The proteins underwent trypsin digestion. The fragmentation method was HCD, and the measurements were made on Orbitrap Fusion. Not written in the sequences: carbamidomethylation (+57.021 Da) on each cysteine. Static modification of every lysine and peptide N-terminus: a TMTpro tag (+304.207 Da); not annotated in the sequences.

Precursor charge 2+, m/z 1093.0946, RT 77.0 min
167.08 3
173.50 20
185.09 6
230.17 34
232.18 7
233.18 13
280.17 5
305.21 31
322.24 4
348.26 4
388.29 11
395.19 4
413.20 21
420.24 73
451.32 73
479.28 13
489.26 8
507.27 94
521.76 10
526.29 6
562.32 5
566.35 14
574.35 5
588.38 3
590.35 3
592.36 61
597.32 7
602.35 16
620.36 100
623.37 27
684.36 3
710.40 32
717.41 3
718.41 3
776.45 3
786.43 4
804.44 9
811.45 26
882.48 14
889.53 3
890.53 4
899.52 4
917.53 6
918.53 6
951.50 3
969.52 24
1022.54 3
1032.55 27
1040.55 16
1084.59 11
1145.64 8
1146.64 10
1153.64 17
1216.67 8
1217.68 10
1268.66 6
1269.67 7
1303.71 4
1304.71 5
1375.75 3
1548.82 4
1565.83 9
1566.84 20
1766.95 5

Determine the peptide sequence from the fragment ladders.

The precursor is at m/z 1093.0946, its charge is 2+, and its neutral mass is 2184.175 Da.

From the C-terminus, the y series, with water plus one proton (19.018) as its origin:
y1 451.32: +432.30 = K(+304.21)
y2 566.35: +115.03 = D
y3 623.37: +57.02 = G
y4 710.40: +87.03 = S
y5 811.45: +101.05 = T
y6 882.48: +71.03 = A
y7 969.52: +87.04 = S
y8 1040.55: +71.03 = A
y9 1153.64: +113.09 = L/I
y10 1268.66: +115.02 = D
y? 1565.83: +297.17 = an open gap
The last y ion falls 619.35 short of MH+, which corresponds to an open gap

b series (read from the N-terminus; start 1.007, a proton):
b1 420.24: +419.23 = D with the terminal +304.21
b2 507.27: +87.03 = S
b3 620.36: +113.09 = L/I
b4 717.41: +97.05 = P
b5 804.44: +87.03 = S
b6 917.53: +113.09 = L/I
b7 1032.55: +115.02 = D
b8 1145.64: +113.09 = L/I
b9 1216.67: +71.03 = A
b10 1303.71: +87.04 = S

The matched sequence, DSLPSLDLASATSGDK, has a theoretical mass of 2184.177 Da. Note that the steps do not separate L from I.

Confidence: confident, 99%
Ions assigned: 167.08 (int. PS-H2O), 185.09 (int. PS), 305.21 (tag ion), 413.20 (int. PSLD), 420.24 (b1), 451.32 (y1), 479.28 (a2), 489.26 (b2-H2O), 507.27 (b2), 526.29 (int. PSLDL), 566.35 (y2), 592.36 (a3), 597.32 (int. PSLDLA), 602.35 (b3-H2O), 620.36 (b3), 623.37 (y3), 710.40 (y4), 717.41 (b4), 776.45 (a5), 786.43 (b5-H2O), 804.44 (b5), 811.45 (y5), 882.48 (y6), 889.53 (a6), 899.52 (b6-H2O), 917.53 (b6), 918.53 (b6 iso1), 951.50 (y7-H2O), 969.52 (y7), 1022.54 (y8-H2O), 1032.55 (b7), 1040.55 (y8), 1084.59 (prec-NH3^2+), 1145.64 (b8), 1146.64 (b8 iso1), 1153.64 (y9), 1216.67 (b9), 1217.68 (b9 iso1), 1268.66 (y10), 1269.67 (y10 iso1), 1303.71 (b10), 1304.71 (b10 iso1), 1565.83 (y13)